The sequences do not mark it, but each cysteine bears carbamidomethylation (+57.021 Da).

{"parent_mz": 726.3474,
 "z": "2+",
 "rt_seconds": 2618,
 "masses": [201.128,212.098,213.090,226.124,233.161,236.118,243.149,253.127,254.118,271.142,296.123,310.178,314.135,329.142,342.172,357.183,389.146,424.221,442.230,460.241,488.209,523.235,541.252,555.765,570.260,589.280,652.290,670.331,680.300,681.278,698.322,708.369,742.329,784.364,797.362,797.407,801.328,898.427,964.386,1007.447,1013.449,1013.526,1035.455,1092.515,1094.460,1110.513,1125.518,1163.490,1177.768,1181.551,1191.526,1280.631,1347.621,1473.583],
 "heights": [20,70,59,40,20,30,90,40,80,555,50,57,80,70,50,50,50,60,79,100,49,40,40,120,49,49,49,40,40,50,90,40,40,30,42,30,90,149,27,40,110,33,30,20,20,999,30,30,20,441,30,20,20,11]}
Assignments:
310.18	y2 +YK
570.26	y4 +EM
698.32	y5 +Q
898.43	y7 +TV
1013.45	y8 +D
1110.51	y9 +P
555.77	y9 2+
1181.55	y10 +A
1280.63	y11 +V
271.14	b3 +NGV
342.17	b4 +A
680.30	y5-H2O
681.28	y5-NH3
1092.52	y9-H2O
253.13	b3-H2O
254.12	b3-NH3
243.15	a3
296.12	int(PDT-H2O)
314.14	int(PDT)
Top candidate: NGVAPDTVQEMYK (firm)
Elemental formula: C62H98N16O22S; Intensity explained: 68%; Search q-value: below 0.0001; Order not shown by the fragments: N1-G2, T7-V8, E10-M11, Y12-K13

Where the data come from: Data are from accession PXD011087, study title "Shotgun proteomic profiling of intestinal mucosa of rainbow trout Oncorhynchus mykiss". The sample material stems from Oncorhynchus mykiss. Sample conditions: material: posterior intestinal mucosa; treatment: Yersinia ruckeri biotype 2 (A7959-11) bath exposure; time: 3 days post exposure; extract: FASP tryptic digest. Proteins were digested with trypsin. MS instrument: TripleTOF 5600.